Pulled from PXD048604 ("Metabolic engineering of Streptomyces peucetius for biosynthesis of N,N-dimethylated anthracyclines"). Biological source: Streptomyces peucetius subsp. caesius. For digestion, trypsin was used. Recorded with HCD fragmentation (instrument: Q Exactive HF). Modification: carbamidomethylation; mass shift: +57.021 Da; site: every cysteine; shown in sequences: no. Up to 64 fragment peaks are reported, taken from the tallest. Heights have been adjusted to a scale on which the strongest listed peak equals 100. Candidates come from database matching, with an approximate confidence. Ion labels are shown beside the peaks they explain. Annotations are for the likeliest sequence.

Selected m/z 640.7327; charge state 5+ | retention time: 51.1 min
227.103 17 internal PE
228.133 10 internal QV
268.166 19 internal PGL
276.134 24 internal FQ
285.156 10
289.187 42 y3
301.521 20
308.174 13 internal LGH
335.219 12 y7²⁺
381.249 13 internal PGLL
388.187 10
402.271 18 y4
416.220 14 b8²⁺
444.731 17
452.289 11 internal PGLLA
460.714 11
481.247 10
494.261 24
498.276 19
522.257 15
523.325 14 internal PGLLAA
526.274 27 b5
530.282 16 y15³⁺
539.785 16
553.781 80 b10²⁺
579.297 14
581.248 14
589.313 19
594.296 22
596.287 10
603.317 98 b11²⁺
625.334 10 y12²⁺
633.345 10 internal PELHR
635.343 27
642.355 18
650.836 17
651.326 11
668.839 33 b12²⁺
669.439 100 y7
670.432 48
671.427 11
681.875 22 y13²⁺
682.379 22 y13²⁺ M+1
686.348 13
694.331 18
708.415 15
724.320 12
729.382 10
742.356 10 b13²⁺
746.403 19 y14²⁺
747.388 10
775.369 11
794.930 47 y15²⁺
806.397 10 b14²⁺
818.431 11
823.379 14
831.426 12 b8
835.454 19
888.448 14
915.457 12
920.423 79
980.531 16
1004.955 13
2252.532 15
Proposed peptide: FALGHPAHFQVMFQPELHRGDDPGLLAAK, 0.90
PTMs: none | Theoretical neutral mass: 3198.6185 Da | Precursor error: +2.7 ppm | Backbone bonds with an ion: 13 of 28 | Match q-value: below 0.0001 | Neutral mass: 3198.627 Da | Order not fixed by the main ion series: F1-H5, P6-H8, F9-Q10, H18-D22, P23-L25, A27-K29